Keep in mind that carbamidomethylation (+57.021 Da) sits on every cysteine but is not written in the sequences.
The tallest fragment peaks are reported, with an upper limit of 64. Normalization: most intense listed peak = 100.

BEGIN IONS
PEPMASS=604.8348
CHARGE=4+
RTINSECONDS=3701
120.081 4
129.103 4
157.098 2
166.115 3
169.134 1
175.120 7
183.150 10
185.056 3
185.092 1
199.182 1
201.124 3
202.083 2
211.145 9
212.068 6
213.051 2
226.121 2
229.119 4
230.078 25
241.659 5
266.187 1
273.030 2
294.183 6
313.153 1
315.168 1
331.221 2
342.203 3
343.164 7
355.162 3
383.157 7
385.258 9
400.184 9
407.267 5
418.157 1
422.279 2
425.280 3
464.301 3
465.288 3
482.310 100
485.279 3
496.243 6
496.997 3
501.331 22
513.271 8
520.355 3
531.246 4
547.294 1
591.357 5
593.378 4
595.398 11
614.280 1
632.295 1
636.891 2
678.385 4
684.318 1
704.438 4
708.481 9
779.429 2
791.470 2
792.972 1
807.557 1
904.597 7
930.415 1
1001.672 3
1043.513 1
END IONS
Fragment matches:
mz,ion
175.12,y1+ +R
385.26,y3+ +PL
482.31,y4+ +P
241.66,y4++
595.40,y5+ +I
708.48,y6+ +L
807.56,y7+ +V
904.60,y8+ +P
1001.67,y9+ +P
501.33,y9++
593.38,y11++ +PS
636.89,y12++ +S
230.08,b2+ +DN
343.16,b3+ +L
400.18,b4+ +G
513.27,b5+ +I
930.42,b9+
1043.51,b10+ +L
464.30,y4-H2O+
465.29,y4-NH3+
212.07,b2-H2O+
213.05,b2-NH3+
383.16,b4-NH3+
496.24,b5-NH3+
684.32,b7-NH3+
202.08,a2+
315.17,a3+
157.10,SP-CO internal
183.15,IP-CO internal
185.09,SP internal
201.12,IS internal
211.15,IP internal
294.18,PPV internal
407.27,PPVL internal
418.16,STDN internal
520.36,PPVLI internal
591.36,PSPPVL internal
Possible sequences:
1. DNLGISTDNLTSPSPPVLIPPLR - 99%
Modifications: none | Elemental formula: C107H178N28O35 | Calculated mass: 2415.3009 Da | Mass error: +3.8 ppm | Share of listed intensity explained: 82% | Cleavages seen: 16 of 22 | Source protein: Ral GTPase-activating protein subunit alpha-1 (RALGAPA1, Q6GYQ0) | Residues: 1103-1125 | Observed mass: 2415.310 Da | Residues whose order the peaks leave open: D1-N2, S6-N9, P13-S14, P21-L22

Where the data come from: Sample: Homo sapiens. The proteins underwent trypsin digestion. The peptide ions were fragmented by HCD.